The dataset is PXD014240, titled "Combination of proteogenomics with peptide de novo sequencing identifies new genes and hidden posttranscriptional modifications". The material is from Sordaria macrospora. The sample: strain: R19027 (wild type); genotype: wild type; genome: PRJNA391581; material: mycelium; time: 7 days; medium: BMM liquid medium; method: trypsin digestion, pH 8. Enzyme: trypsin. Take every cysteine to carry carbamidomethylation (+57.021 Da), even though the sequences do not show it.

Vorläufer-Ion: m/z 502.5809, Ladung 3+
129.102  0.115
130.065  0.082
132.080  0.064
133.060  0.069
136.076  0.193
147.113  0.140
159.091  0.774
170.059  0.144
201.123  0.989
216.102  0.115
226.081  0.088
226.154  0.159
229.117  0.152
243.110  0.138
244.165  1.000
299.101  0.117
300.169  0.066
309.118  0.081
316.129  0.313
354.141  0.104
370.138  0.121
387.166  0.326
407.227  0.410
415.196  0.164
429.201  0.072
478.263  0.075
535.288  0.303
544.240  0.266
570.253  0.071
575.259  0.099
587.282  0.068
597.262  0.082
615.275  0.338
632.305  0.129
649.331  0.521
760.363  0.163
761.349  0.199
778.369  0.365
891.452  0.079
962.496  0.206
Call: DLWEAIENGAYPK
Assignment confidence: firm, 99%
Mass error: +0.7 ppm; Cleavages seen: 11 of 12; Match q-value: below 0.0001; Protein match: Catalase (SMACR_04557, A0A8S8ZIV8); Observed mass: 1504.721 Da
Annotated peaks:
mz,ion
129.102,y1-H2O
136.076,immonium Y
147.113,y1
159.091,immonium W
201.123,a2
226.154,y2-H2O
229.117,b2
243.110,int. NGA
244.165,y2
300.169,int. LW
316.129,int. WE
387.166,int. WEA
407.227,y3
415.196,b3
478.263,y4
535.288,y5
544.240,b4
587.282,a5
597.262,b5-H2O
615.275,b5
632.305,y6-NH3
649.331,y6
760.363,y7-H2O
761.349,y7-NH3
778.369,y7
891.452,y8
962.496,y9